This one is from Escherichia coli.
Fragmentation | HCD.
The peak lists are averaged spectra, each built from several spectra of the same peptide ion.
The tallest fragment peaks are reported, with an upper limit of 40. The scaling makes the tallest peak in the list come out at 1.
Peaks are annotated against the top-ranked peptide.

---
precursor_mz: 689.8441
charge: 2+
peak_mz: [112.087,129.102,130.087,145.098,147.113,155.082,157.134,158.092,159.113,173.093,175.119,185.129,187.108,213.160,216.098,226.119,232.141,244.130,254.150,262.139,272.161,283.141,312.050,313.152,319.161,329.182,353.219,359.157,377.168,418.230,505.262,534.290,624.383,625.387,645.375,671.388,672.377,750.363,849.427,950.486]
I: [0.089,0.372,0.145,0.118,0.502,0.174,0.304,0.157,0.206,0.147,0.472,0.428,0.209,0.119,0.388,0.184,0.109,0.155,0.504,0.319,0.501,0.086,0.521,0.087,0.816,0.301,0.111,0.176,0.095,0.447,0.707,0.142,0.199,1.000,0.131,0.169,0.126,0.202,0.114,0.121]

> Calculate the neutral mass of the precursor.
The calculation (m/z − 1.00728) × 2 returns 1377.674 Da.

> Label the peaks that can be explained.
147.113 [y1], 129.102 [y1-H2O], 750.363 [y7], 226.119 [b3-H2O], 155.082 [b2-H2O], 244.130 [b3], 173.093 [b2], 130.087 [y1-NH3], 534.290 [y5], 950.486 [y9], 145.098 [a2], 849.427 [y8]

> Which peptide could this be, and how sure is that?
1. ATANATVTDANTTK (confidence 99%)